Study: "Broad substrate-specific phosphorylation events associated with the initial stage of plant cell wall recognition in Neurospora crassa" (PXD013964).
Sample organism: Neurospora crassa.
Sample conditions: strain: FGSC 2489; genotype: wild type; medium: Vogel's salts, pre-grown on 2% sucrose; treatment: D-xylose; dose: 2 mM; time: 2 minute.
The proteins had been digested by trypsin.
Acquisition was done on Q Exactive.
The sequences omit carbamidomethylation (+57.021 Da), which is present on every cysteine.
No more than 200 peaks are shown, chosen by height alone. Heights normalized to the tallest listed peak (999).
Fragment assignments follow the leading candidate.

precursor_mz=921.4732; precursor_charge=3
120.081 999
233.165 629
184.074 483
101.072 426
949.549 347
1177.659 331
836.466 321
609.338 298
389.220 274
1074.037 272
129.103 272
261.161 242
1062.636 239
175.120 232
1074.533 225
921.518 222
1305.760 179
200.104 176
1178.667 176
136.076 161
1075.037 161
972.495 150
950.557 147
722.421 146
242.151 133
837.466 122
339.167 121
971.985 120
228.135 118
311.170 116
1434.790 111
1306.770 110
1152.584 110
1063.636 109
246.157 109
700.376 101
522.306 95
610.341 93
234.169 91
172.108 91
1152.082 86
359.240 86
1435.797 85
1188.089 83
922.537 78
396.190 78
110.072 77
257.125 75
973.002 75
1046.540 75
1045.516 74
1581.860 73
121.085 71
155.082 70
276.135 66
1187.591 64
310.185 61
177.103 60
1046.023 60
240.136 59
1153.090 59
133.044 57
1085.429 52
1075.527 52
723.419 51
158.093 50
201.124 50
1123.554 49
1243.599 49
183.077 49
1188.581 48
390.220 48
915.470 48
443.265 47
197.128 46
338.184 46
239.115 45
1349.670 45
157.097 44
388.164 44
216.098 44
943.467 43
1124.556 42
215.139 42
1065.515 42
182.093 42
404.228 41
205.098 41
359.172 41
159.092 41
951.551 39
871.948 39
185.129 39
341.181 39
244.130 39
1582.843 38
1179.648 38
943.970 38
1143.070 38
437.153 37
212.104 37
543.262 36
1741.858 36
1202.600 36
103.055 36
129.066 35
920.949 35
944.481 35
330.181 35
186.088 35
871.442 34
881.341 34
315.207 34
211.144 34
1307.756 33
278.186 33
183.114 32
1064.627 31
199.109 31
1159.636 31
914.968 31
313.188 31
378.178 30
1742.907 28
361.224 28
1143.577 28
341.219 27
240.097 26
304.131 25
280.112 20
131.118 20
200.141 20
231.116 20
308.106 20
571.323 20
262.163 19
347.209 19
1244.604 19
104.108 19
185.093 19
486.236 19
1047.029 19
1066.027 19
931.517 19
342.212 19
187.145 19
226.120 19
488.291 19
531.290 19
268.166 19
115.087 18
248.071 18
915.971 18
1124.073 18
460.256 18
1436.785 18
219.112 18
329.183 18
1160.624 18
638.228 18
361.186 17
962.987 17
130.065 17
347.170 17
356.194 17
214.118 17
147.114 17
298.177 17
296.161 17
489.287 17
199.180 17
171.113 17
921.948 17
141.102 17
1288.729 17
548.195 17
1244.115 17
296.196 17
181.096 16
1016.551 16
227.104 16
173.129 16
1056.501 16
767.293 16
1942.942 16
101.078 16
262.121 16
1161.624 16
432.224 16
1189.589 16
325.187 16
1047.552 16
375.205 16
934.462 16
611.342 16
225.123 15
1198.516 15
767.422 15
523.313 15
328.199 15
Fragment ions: 175.120 y1+ +R, 246.157 y2+ +A, 359.240 y3+ +L, 522.306 y4+ +Y, 609.338 y5+ +S, 722.421 y6+ +L, 836.466 y7+ +N, 949.549 y8+ +L, 1062.636 y9+ +I, 1177.659 y10+ +D, 1305.760 y11+ +K, 1434.790 y12+ +E, 1581.860 y13+ +F, 871.442 y14++ +C, 914.968 y15++ +S, 943.467 y16++ +G, 971.985 y17++ +G, 1045.516 y18++ +F, 1074.037 y19++ +G, 1123.554 y20++ +V, 1152.082 y21++ +G, 1187.591 y22++ +A, 261.161 b2+ +FL, 389.220 b3+ +Q, 460.256 b4+ +A, 1202.600 b22++, 158.093 y1-NH3+, 342.212 y3-NH3+, 296.161 y5-H2O++, 1159.636 y10-H2O+, 1160.624 y10-NH3+, 1288.729 y11-NH3+, 962.987 y17-H2O++, 1065.515 y19-NH3++, 1143.070 y21-H2O++, 233.165 a2+, 361.224 a3+, 915.470 parent-H2O+++, 129.066 AG internal, 129.103 GV-CO internal, 157.097 GV internal, 172.108 QA-CO internal, 173.129 LS-CO internal, 177.103 GF-CO internal, 183.114 LS-H2O internal, 185.129 LA internal, 200.104 QA internal, 200.141 LN-CO internal, 201.124 LS internal, 205.098 GF internal, 214.118 GVG internal, 228.135 LN internal, 242.151 LQ internal, 244.130 KD internal, 248.071 SC internal, 257.125 QAG internal, 262.121 GFG internal, 280.112 CF-CO internal, 308.106 CF internal, 313.188 LQA internal, 341.219 ILN internal, 356.194 QAGV internal, 361.186 GVGF internal, 437.153 CFE internal, 101.072 Q immonium, 120.081 F immonium, 133.044 C(cam) immonium, 136.076 Y immonium, 121.085 F immonium iso1, 234.169 a2+ iso1, 262.163 b2+ iso1, 390.220 b3+ iso1, 523.313 y4+ iso1, 610.341 y5+ iso1, 611.342 y5+ iso2, 723.419 y6+ iso1, 837.466 y7+ iso1, 871.948 y14++ iso1, 943.970 y16++ iso1, 950.557 y8+ iso1, 972.495 y17++ iso1, 973.002 y17++ iso2, 1046.023 y18++ iso1, 1063.636 y9+ iso1, 1074.533 y19++ iso1, 1075.037 y19++ iso2, 1143.577 y21-H2O++ iso1, 1152.584 y21++ iso1, 1153.090 y21++ iso2, 1161.624 y10-NH3+ iso1, 1178.667 y10+ iso1, 1188.089 y22++ iso1, 1188.581 y22++ iso2, 1306.770 y11+ iso1, 1435.797 y12+ iso1
Proposed sequence: FLQAGVGFGGSCFEKDILNLSYLAR
Confidence: 99%
Theoretical neutral mass: 2761.3898 Da | Matched intensity: 72% | Bond coverage: 23 of 24 | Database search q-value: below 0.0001 | Protein match: UDP-glucose 6-dehydrogenase (NCU08228, Q7S3L5) | Species: Neurospora crassa | Observed mass: 2761.398 Da